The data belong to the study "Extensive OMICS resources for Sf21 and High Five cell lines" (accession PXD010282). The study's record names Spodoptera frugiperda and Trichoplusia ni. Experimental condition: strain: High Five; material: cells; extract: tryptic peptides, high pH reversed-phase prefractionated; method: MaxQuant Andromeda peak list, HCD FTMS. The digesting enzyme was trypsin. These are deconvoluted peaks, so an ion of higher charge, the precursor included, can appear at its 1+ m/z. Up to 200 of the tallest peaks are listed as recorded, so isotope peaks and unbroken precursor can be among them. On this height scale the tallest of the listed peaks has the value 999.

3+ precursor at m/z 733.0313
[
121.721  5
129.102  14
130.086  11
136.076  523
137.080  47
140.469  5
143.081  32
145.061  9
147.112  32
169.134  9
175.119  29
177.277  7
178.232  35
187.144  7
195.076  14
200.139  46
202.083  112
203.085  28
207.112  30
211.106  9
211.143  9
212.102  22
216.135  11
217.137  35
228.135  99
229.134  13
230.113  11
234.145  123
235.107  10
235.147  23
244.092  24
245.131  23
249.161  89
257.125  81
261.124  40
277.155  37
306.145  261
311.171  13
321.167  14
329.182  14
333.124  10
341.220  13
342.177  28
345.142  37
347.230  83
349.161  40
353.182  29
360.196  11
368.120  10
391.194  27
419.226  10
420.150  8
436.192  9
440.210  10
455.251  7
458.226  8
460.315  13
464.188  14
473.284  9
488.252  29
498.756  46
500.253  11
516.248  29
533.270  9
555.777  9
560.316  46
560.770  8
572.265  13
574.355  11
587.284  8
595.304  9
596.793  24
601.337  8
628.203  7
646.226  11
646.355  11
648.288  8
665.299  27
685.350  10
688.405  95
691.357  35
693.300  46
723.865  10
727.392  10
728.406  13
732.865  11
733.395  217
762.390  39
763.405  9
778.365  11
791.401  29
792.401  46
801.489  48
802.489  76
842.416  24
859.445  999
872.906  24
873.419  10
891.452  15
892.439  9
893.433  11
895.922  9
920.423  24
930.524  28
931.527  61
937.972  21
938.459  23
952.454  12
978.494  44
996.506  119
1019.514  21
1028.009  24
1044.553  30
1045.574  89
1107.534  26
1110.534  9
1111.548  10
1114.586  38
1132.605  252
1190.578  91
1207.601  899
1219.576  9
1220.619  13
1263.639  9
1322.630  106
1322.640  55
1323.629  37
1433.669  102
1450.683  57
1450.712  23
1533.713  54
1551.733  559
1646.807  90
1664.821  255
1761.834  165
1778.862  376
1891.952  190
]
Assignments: 175.119 y1 | 360.196 y3 | 473.284 y4 | 560.316 y5 | 691.357 y6 | 762.390 y7 | 859.445 y8 | 996.506 y9 | 498.756 y9++ | 555.777 y10++ | 1207.601 y11 | 1322.630 y12 | 1450.683 y13 | 1551.733 y14 | 1664.821 y15 | 1778.862 y16 | 1891.952 y17 | 1028.009 y18++ | 143.081 b2 | 306.145 b3 | 419.226 b4 | 533.270 b5 | 646.355 b6 | 842.416 y8-NH3 | 978.494 y9-H2O | 1190.578 y11-NH3 | 595.304 y11-H2O++ | 1433.669 y13-NH3 | 1533.713 y14-H2O | 1646.807 y15-H2O | 1761.834 y16-NH3 | 937.972 y17-NH3++ | 516.248 b5-NH3 | 200.139 LN-CO internal | 203.085 AM internal | 207.112 AY-CO internal | 212.102 PN internal | 228.135 LN internal | 230.113 TQ internal | 235.107 AY internal | 244.092 QD internal | 249.161 YL-CO internal | 277.155 YL internal | 311.171 NLT-H2O internal | 329.182 NLT internal | 341.220 LNL internal | 345.142 TQD internal | 349.161 PNH internal | 458.226 LTQD internal | 464.188 DPNH internal | 500.253 PAMSL internal | 648.288 PNHPAM internal | 136.076 imm. Y | 137.080 imm. Y isotope | 1323.629 y12 isotope
Ranking:
- AAYLNLTQDPNHPAMSLNAR (confident)
Mods: none | Explained intensity: 71% | Cleavages seen: 17 of 19 | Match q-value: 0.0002 | Neutral mass: 2196.072 Da